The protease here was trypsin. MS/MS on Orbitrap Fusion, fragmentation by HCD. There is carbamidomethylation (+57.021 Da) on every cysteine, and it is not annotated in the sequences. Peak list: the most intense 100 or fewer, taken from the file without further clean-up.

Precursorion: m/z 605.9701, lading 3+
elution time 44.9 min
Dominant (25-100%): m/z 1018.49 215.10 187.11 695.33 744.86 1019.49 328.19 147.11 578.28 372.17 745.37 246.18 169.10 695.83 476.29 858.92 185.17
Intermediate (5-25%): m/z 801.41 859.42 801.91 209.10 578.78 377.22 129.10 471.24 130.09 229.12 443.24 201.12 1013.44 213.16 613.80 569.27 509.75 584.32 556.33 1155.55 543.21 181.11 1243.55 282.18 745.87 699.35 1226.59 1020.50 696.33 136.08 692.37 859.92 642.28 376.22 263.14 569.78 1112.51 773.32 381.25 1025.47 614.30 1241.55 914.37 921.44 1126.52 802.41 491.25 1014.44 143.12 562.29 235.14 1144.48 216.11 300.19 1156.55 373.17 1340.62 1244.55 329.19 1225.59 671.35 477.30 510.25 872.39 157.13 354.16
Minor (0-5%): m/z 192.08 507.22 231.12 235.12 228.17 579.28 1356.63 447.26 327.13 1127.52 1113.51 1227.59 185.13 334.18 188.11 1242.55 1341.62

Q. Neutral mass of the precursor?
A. By the relation M = (m/z − 1.00728) × 3, M is 1814.888 Da.

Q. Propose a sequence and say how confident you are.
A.
1) VDIVYAHPNDTDVMVK	0.99

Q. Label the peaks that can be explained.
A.
129.10	y1-H2O
130.09	y1-NH3
136.08	imm. Y
147.11	y1
181.11	internal-AH-CO
185.17	internal-IV-CO
187.11	a2
188.11	a2 13C
201.12	internal-DI-CO
209.10	internal-AH
213.16	internal-IV
215.10	b2
216.11	b2 13C
228.17	y2-H2O
229.12	internal-DI
231.12	internal-VM
235.12	internal-HP
235.14	internal-VY-CO
246.18	y2
263.14	internal-VY
300.19	a3
327.13	internal-PND
328.19	b3
329.19	b3 13C
334.18	internal-VYA
372.17	internal-YAH
373.17	internal-YAH 13C
376.22	internal-IVY
377.22	y3
447.26	internal-IVYA
471.24	internal-VYAH
476.29	y4
477.30	y4 13C
491.25	internal-DIVY
509.75	y9++
510.25	y9++ 13C
543.21	internal-PNDTD
569.27	y10-H2O++
569.78	y10-H2O++ 13C
578.28	y10++
578.78	y10++ 13C
579.28	y10++ 13C2
613.80	y11++
614.30	y11++ 13C
642.28	internal-PNDTDV
692.37	y6
695.33	y12++
695.83	y12++ 13C
696.33	y12++ 13C2
744.86	y13++
745.37	y13++ 13C
745.87	y13++ 13C2
801.41	y14++
801.91	y14++ 13C
802.41	y14++ 13C2
858.92	y15++
859.42	y15++ 13C
859.92	y15++ 13C2
921.44	y8
1018.49	y9
1019.49	y9 13C
1020.50	y9 13C2
1155.55	y10
1156.55	y10 13C
1225.59	b11
1226.59	y11
1227.59	y11 13C
1340.62	b12
1341.62	b12 13C

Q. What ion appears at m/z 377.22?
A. Ion y3 is the peak at m/z 377.22: the last 3 residues (MVK), charge 1+.

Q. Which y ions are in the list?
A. y1, y2, y3, y4, y6, y8, y9, y10, y11, y12, y13, y14 and y15.